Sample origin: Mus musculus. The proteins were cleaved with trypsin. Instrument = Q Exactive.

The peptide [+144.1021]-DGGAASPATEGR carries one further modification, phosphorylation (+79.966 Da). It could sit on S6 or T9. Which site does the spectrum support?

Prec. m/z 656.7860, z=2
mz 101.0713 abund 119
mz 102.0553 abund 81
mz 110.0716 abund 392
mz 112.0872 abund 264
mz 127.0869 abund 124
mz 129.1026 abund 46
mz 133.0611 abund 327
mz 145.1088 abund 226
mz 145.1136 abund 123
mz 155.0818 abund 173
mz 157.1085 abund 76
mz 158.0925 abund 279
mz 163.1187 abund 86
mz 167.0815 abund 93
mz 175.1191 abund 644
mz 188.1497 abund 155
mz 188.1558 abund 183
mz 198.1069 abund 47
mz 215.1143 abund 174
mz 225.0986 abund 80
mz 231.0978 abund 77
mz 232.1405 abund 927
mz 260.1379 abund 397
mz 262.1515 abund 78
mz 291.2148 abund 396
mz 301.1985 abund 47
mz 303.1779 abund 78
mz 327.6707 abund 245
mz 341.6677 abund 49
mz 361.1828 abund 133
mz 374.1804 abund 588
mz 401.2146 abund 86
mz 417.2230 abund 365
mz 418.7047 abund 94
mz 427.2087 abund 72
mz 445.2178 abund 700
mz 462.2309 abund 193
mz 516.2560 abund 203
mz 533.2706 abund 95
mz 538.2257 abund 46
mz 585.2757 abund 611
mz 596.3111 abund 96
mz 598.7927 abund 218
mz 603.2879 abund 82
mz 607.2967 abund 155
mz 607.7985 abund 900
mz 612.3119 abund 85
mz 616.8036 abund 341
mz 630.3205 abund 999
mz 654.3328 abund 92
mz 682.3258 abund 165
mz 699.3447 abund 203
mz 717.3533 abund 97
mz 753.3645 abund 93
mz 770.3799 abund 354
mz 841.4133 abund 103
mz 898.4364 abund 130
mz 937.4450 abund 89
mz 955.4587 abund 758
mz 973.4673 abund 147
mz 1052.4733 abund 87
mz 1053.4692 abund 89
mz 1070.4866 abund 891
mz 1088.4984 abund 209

The signal assigned to y4 at 462.2309, y5 at 533.2706 and y6 at 630.3205 is compatible with S6 and not with T9. The site of modification is S6; the peptide is [+144.1021]-DGGAAS[+79.9663]PATEGR.

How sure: 99%
Labelled peaks:
  102.0553 immonium E
  112.0872 immonium R-NH3
  145.1088 cleaved tag
  157.1085 y1-H2O
  158.0925 y1-NH3
  175.1191 y1
  215.1143 y2-NH3
  231.0978 int(TE)
  232.1405 y2
  260.1379 b1
  361.1828 y3
  374.1804 b3
  417.2230 a4
  427.2087 b4-H2O
  445.2178 b4
  462.2309 y4
  516.2560 b5
  533.2706 y5
  585.2757 b6-H3PO4
  607.7985 prec-H3PO4++
  612.3119 y6-H2O
  630.3205 y6
  682.3258 b7-H3PO4
  699.3447 y7-H3PO4
  753.3645 b8-H3PO4
  770.3799 y8-H3PO4
  841.4133 y9-H3PO4
  898.4364 y10-H3PO4
  955.4587 y11-H3PO4